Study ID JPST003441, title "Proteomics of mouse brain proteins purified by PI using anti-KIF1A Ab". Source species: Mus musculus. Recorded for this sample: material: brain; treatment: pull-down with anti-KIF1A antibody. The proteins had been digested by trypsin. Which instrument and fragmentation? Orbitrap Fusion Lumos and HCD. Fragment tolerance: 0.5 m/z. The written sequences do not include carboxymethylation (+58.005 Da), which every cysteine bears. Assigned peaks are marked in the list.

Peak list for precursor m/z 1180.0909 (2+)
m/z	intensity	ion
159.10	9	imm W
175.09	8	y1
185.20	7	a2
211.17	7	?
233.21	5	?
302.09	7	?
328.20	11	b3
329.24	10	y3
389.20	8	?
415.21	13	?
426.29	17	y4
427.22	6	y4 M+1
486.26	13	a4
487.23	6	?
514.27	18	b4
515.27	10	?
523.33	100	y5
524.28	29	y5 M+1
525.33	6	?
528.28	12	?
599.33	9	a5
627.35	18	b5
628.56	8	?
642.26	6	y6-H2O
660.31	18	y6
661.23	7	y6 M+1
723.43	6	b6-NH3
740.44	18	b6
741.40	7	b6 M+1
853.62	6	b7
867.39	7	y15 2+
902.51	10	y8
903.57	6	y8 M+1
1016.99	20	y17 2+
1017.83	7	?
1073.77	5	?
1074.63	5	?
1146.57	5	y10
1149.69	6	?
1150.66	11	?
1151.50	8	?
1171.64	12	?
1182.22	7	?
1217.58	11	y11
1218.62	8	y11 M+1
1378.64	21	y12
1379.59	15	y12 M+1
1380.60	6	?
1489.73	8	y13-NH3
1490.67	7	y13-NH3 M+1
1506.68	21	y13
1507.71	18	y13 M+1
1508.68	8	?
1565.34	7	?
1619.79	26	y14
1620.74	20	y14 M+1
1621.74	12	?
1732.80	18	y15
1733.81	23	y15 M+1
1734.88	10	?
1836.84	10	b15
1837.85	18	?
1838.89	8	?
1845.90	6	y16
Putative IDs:
1. LVDWIILQCAEDIEHPPPGR (confidence 99%)
PTMs: only the fixed ones | Molecular formula: C106H163N27O32S | Precursor error: -0.2 ppm | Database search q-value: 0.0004 | Observed mass: 2358.167 Da | Order not shown by the fragments: L1-D3, E11-D12, I13-E14, P18-G19